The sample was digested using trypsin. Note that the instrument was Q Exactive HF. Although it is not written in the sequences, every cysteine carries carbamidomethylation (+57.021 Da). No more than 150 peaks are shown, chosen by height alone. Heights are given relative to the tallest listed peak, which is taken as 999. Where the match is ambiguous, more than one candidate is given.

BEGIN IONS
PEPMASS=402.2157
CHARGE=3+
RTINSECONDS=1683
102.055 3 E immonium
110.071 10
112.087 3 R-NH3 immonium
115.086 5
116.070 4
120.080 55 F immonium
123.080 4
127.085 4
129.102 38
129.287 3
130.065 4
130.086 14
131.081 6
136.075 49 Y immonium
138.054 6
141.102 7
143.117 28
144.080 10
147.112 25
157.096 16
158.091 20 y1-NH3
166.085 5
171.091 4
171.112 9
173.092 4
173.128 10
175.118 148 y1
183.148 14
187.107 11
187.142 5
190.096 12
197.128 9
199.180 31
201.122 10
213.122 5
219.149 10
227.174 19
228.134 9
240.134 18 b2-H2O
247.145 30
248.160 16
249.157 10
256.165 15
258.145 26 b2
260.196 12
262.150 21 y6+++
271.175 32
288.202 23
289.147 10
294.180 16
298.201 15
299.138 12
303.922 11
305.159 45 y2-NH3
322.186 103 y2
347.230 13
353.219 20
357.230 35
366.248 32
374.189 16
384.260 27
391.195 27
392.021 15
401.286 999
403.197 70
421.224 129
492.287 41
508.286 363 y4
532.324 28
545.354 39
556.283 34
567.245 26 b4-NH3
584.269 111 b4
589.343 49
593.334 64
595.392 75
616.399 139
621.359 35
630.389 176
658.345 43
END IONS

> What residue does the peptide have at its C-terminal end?
Arginine (R)

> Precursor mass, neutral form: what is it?
The neutral mass is 1203.625 Da, from (m/z − 1.00728) × 3.

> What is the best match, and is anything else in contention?
KEYYLSVFR, 0.99